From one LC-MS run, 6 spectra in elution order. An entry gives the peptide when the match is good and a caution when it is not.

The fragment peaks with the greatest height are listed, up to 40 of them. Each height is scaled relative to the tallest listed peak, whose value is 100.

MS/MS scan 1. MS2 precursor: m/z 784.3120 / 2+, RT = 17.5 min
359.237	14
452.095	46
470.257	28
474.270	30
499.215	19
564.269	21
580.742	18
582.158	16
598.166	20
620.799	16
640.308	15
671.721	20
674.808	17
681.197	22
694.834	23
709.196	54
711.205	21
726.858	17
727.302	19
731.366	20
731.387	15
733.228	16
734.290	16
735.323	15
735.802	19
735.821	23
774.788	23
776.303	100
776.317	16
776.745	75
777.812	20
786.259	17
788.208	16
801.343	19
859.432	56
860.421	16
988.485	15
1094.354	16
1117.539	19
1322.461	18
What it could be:
#1 M[+15.9949]SSEVVDS[+79.9663]NPYSR with an M+1 precursor: 25%
#2 M[+15.9949]SSEVVDSNPYS[+79.9663]R with an M+1 precursor: 10%
#3 M[+15.9949]SS[+79.9663]EVVDSNPYSR with an M+1 precursor: 5%
#4 anything else: 60%
The peaks do not settle the modification site.
Identified fragments, taking the likeliest candidate: no assignments

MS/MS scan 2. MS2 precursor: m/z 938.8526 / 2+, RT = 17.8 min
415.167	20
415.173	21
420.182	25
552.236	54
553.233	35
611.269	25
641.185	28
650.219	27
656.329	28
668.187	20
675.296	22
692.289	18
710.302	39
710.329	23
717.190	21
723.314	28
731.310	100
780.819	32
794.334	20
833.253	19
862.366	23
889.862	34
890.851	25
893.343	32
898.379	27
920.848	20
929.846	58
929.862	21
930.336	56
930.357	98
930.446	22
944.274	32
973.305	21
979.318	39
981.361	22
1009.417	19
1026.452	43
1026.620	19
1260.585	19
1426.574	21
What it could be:
#1 Y[+79.9663]GDGGSSFQSTTGHC[+57.0215]VH: 70%
#2 YGDGGS[+79.9663]SFQSTTGHC[+57.0215]VH: 10%
#3 anything else: 20%
The peaks do not settle the modification site.
Identified fragments, taking the likeliest candidate: 415.173 = y(3), 552.236 = y(4), 692.289 = y(6)-H2O, 710.302 = y(6), 731.310 = y(14)++, 833.253 = b(8)-H2O, 889.862 = parent-H3PO4++, 898.379 = y(8), 929.846 = parent-H2O++, 930.336 = parent-NH3++, 979.318 = b(9), 1009.417 = y(9)-NH3, 1026.452 = y(9)

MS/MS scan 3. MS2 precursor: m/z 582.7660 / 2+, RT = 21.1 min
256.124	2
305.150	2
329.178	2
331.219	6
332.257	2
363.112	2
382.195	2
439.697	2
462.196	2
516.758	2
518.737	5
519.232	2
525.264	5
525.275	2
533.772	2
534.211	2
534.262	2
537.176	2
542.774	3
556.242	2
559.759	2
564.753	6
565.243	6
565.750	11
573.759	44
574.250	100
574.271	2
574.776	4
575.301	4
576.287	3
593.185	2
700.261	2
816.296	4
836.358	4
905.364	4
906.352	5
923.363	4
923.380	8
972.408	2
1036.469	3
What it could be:
#1 QLSY[+79.9663]FDRR: 50%
#2 anything else: 50%
Identified fragments: 329.178 = b(3), 331.219 = y(2), 462.196 = y(6)++, 518.737 = y(7)++, 533.772 = parent-H3PO4++, 573.759 = parent-H2O++, 574.250 = parent-NH3++, 575.301 = y(4)-H2O, 576.287 = y(4)-NH3, 816.296 = b(6)-H2O, 836.358 = y(5), 905.364 = y(6)-H2O, 906.352 = y(6)-NH3, 923.380 = y(6), 972.408 = b(7)-H2O, 1036.469 = y(7)

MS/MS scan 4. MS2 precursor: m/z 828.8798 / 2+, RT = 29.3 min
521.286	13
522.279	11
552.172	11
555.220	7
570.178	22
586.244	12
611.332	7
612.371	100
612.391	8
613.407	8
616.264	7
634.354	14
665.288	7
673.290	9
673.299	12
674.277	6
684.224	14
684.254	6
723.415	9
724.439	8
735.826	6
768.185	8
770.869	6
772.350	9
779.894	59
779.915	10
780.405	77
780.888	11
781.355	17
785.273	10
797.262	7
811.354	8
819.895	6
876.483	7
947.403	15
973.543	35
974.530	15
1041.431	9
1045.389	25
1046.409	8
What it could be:
#1 SVSS[+79.9663]ENPTYPSAPLK: 35%
#2 SVS[+79.9663]SENPTYPSAPLK: 30%
#3 S[+79.9663]VSSENPTYPSAPLK: 10%
#4 anything else: 25%
The peaks do not settle the modification site.
Identified fragments, taking the likeliest candidate: 552.172 = b(5)-H2O, 570.178 = b(5), 586.244 = b(6)-H3PO4, 612.371 = y(6), 684.224 = b(6), 735.826 = y(13)++, 779.894 = parent-H3PO4++, 876.483 = y(8), 947.403 = b(9)-H3PO4, 973.543 = y(9), 1045.389 = b(9)

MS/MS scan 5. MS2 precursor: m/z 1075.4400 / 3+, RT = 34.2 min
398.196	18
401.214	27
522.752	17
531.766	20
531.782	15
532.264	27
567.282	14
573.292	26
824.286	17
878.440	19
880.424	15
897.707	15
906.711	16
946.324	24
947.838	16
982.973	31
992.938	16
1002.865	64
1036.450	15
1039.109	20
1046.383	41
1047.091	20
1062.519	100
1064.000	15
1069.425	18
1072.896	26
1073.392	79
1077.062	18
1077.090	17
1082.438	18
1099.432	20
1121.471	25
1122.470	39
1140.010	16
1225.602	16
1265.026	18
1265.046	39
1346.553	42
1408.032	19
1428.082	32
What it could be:
#1 EEGAY[+79.9663]ETGSGGAEEEAEDLSAPSAAYTAEPR: 55%
#2 anything else: 45%
Identified fragments: 401.214 = y(3), 522.752 = y(10)-H2O++, 531.766 = y(10)++, 567.282 = y(11)++, 573.292 = y(5), 878.440 = y(8), 880.424 = y(17)-H2O++, 1062.519 = y(10), 1069.425 = parent-H2O+++

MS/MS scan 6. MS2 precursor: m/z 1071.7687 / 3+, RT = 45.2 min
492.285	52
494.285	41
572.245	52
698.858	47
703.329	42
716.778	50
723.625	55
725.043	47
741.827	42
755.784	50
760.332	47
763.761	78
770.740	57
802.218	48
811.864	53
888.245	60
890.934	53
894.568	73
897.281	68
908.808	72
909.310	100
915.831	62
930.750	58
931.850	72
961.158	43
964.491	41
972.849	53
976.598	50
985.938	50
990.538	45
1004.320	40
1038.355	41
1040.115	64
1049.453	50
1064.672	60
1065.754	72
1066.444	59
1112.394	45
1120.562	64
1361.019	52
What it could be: unassigned

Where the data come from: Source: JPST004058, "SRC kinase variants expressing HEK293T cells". The specimen is from Homo sapiens. Experimental condition: strain: HEK293T; material: cell lysate; extract: TiO2 phosphopeptide enrichment. Digestion enzyme: trypsin.